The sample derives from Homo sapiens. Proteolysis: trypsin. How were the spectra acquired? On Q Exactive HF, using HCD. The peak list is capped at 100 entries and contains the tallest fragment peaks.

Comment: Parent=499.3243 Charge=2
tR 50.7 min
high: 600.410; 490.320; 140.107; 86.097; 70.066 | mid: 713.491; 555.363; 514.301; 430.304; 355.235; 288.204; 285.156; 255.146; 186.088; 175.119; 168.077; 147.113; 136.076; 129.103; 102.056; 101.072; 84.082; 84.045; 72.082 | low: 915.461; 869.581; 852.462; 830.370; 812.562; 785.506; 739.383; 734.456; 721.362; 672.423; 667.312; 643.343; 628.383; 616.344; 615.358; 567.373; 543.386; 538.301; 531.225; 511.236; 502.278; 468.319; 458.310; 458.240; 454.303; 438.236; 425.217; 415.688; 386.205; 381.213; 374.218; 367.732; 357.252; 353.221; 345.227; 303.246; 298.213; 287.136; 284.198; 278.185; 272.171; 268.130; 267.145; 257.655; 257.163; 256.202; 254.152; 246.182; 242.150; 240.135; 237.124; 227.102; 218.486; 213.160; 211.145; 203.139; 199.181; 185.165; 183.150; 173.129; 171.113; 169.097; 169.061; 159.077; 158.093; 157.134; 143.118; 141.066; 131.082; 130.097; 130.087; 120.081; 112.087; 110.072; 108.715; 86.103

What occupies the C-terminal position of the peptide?
K, lysine.

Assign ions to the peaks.
72.082 Imm-V
84.045 Imm-Q-NH3
84.082 Imm-K-NH3
86.097 Imm-L/I
101.072 a1
129.103 y1-H2O
130.087 y1-NH3
143.118 internal-LG-CO
147.113 y1
158.093 a2
168.077 b2-H2O
169.061 b2-NH3
171.113 internal-LG
185.165 internal-VL-CO
186.088 b2
213.160 internal-VL
246.182 y2
256.202 internal-K(+56.03)V-CO
257.163 a3
267.145 b3-H2O
268.130 b3-NH3
284.198 internal-K(+56.03)V
285.156 b3
298.213 internal-IK(+56.03)
355.235 internal-GIK(+56.03)
357.252 y6 2+
367.732 b7-H2O 2+
381.213 b4-NH3
430.304 y3
438.236 b5-NH3
454.303 internal-GIK(+56.03)V
468.319 internal-LGIK(+56.03)
490.320 precursor-H2O 2+
543.386 y4
600.410 y5
713.491 y6
734.456 b7-H2O
812.562 y7
869.581 y8

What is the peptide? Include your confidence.
QGVLGIK(+56.03)VK (very likely)

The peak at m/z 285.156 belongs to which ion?
The peak at m/z 285.156 belongs to b3, i.e. the first 3 residues (QGV), charge 1+.

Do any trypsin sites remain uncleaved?
Zero.

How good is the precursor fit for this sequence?
Compared with the calculated m/z (499.3239), the error amounts to +0.9 ppm.

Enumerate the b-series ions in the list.
b2 and b3.